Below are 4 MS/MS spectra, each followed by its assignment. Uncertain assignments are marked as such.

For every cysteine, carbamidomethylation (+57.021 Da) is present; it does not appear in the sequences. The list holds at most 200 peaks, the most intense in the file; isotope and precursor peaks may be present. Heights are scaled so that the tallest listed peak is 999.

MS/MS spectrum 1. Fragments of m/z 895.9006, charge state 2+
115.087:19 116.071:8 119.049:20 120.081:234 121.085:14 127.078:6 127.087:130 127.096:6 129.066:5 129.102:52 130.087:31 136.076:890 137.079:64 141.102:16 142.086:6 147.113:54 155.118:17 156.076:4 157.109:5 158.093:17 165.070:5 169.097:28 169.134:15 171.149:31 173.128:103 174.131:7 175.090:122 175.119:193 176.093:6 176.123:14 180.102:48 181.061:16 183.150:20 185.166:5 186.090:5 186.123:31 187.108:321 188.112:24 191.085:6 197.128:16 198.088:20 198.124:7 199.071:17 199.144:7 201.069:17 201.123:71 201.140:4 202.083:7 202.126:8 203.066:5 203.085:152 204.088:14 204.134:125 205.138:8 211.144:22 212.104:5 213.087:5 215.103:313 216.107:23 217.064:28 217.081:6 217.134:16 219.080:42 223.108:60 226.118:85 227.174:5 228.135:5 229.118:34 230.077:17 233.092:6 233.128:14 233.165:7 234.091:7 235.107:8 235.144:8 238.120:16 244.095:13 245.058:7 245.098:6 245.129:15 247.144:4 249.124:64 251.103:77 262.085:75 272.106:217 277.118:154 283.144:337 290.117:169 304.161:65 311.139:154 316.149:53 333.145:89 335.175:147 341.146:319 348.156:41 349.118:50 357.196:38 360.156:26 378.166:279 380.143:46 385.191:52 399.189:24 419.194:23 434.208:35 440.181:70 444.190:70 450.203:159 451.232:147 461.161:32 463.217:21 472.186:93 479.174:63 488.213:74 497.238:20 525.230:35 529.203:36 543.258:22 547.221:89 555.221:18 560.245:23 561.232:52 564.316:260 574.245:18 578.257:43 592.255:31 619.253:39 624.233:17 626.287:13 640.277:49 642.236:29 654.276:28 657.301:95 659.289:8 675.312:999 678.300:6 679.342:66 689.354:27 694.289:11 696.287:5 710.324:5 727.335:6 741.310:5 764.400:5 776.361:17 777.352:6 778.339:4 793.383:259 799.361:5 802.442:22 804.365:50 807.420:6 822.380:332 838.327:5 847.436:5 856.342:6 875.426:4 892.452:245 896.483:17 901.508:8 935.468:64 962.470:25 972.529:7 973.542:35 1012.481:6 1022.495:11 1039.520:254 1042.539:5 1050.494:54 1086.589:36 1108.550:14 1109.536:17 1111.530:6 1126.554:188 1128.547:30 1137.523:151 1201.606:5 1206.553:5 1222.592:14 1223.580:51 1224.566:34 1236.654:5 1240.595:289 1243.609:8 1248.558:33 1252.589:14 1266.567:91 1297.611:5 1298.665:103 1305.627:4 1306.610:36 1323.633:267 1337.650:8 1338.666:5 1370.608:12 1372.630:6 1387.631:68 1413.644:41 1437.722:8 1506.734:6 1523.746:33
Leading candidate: DVYFESDIFPQDMGK - high, 98%
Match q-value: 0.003
Fragment annotation: imm(F) (120.081), imm(F) iso1 (121.085), y1-H2O (129.102), y1-NH3 (130.087), imm(Y) (136.076), imm(Y) iso1 (137.079), y1 (147.113), y2-H2O (186.123), a2 (187.108), a2 iso1 (188.112), internal-PQ-CO (198.124), internal-ES-H2O (199.071), internal-DI-CO (201.123), internal-DI-CO iso1 (202.126), internal-SD (203.066), y2 (204.134), y2 iso1 (205.138), b2 (215.103), b2 iso1 (216.107), internal-ES (217.081), internal-FP-CO (217.134), internal-PQ (226.118), internal-DI (229.118), internal-QD (244.095), internal-FP (245.129), internal-FE-CO (249.124), internal-FE (277.118), internal-YF-CO (283.144), internal-YF (311.139), internal-SDI (316.149), y3 (335.175), internal-PQD (341.146), b3-H2O (360.156), b3 (378.166), internal-YFE (440.181), y4 (450.203), internal-SDIF (463.217), internal-PQDM (472.186), internal-FESD (479.174), internal-FPQD (488.213), a4 (497.238), b4 (525.230), y5-H2O (560.245), y5-NH3 (561.232), y5 (578.257), a5 (626.287), b5 (654.276), y6-H2O (657.301), y6 (675.312), b6 (741.310), y7-H2O (804.365), y7 (822.380), b7-H2O (838.327), b7 (856.342), y8 (935.468), y9 (1050.494), y10 (1137.523), y11-H2O (1248.558), y11 (1266.567), y12 (1413.644)

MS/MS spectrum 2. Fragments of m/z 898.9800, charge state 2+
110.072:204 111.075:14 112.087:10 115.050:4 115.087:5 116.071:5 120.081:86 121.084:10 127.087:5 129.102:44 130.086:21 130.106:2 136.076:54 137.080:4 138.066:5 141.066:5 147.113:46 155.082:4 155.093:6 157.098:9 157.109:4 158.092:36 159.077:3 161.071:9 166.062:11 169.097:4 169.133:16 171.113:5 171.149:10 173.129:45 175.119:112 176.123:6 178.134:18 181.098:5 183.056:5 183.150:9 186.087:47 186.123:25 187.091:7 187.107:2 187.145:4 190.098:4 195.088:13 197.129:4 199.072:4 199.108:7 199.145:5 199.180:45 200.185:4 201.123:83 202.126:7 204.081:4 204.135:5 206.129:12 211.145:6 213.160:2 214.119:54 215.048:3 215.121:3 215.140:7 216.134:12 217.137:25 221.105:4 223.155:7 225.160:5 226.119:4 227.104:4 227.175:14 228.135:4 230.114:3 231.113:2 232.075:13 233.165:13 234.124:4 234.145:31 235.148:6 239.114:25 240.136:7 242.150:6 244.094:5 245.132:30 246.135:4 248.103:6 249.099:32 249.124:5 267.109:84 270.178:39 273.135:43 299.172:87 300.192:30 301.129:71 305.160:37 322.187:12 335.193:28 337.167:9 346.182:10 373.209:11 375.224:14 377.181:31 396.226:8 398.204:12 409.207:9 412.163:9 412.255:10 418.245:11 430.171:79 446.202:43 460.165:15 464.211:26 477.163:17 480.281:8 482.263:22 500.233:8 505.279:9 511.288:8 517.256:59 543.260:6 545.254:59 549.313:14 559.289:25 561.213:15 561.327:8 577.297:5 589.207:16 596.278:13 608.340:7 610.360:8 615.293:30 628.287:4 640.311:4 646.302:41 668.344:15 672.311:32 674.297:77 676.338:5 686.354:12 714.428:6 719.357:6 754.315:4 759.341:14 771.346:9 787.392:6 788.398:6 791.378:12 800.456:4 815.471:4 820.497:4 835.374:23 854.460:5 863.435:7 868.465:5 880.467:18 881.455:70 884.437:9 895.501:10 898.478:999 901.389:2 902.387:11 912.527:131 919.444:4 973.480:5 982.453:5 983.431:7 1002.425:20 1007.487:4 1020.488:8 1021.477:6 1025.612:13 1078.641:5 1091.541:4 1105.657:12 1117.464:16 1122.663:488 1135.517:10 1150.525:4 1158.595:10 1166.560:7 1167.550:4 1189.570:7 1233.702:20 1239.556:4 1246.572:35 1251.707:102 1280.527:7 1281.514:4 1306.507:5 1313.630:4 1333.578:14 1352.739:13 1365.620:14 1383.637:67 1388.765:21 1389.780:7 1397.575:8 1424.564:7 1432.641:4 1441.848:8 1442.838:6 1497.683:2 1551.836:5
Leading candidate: no peptide assigned

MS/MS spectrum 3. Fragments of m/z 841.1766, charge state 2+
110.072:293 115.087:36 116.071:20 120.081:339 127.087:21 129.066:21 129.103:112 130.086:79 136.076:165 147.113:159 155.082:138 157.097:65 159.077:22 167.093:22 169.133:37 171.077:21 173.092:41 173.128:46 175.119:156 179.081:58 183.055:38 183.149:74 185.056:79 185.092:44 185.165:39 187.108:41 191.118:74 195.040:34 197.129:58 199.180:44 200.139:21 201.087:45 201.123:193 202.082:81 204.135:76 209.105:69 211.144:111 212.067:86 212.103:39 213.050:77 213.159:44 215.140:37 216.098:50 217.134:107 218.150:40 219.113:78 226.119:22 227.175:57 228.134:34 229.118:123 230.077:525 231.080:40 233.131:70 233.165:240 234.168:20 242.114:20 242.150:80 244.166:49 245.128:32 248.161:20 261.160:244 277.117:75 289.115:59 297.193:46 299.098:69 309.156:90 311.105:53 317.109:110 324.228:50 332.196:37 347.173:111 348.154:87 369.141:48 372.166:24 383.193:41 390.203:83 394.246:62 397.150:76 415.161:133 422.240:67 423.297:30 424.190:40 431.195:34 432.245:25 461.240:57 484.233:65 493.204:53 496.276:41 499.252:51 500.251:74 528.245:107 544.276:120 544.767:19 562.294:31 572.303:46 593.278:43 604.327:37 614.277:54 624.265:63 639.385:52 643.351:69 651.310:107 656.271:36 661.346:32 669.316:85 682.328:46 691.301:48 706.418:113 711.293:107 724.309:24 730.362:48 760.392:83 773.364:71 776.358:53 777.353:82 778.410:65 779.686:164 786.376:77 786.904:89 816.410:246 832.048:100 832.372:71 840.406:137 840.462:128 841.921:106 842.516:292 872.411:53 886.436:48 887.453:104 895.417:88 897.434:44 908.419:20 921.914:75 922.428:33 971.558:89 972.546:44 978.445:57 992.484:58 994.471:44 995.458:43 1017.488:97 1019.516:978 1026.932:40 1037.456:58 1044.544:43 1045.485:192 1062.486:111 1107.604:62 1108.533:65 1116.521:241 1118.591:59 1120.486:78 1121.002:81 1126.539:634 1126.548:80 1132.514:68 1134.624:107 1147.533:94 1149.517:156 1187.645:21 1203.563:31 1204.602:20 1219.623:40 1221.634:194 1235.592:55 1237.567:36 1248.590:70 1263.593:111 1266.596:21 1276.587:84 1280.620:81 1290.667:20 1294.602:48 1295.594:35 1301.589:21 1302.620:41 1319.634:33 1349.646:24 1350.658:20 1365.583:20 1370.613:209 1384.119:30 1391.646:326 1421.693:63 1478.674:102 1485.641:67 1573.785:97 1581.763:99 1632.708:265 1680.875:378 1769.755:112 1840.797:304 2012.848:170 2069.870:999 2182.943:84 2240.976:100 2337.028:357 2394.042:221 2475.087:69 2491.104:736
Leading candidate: no confident match

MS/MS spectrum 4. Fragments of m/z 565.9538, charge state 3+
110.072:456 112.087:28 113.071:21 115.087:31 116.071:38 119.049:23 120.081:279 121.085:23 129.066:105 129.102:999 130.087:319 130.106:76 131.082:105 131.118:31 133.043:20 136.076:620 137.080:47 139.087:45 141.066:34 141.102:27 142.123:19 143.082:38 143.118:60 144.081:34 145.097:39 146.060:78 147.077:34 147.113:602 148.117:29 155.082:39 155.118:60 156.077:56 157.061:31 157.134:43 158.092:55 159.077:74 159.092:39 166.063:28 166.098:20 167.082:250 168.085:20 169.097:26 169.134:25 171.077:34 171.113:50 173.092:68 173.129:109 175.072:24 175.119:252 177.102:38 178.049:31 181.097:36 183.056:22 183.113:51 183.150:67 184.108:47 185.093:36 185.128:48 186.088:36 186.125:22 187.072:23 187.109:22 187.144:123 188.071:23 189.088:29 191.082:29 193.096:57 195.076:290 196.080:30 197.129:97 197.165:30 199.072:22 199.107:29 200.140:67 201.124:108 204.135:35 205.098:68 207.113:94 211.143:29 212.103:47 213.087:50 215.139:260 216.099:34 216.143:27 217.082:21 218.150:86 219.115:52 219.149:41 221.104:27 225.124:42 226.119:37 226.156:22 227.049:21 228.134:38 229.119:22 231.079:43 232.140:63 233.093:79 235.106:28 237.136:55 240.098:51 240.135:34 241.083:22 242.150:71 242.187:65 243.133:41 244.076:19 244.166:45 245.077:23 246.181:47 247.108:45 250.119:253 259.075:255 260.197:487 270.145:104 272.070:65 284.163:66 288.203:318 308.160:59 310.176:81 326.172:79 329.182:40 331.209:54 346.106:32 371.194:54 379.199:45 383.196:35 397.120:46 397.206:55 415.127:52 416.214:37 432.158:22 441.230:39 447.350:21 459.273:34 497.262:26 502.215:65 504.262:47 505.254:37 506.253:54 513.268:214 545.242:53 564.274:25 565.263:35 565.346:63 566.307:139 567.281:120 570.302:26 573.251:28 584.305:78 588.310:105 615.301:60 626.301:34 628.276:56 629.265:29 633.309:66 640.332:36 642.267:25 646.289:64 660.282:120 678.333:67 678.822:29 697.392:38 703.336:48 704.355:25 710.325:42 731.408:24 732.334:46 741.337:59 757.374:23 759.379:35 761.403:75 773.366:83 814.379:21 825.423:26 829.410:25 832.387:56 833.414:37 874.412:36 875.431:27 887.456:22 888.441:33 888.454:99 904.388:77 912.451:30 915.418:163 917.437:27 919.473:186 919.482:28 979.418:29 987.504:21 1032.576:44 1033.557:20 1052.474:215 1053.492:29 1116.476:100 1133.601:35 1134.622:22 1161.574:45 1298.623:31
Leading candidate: QM[Oxidation]SSLTLSAKEEDIK - high, 98%
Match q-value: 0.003
Fragment annotation: y1-H2O (129.102), y1-NH3 (130.087), y1-H2O iso1 (130.106), y1 (147.113), y1 iso1 (148.117), b2-CH4SO (212.103), y2-H2O (242.187), b2-NH3 (259.075), y2 (260.197), b3-NH3 (346.106), b4-H2O (432.158), y4 (504.262), b5-H2O (545.242), y5-H2O (615.301), y5 (633.309), b6-H2O (646.289), b13-NH3^2 (710.325), y6 (761.403), b9-H2O (917.437), y8 (919.473), y10 (1133.601)

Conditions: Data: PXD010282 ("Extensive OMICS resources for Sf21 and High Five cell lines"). The study covers Spodoptera frugiperda and Trichoplusia ni. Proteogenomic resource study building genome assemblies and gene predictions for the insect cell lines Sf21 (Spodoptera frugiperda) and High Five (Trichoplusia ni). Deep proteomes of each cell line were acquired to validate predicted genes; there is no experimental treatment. The protease here was trypsin. Charge deconvolution was applied to those fragments whose charge was readable.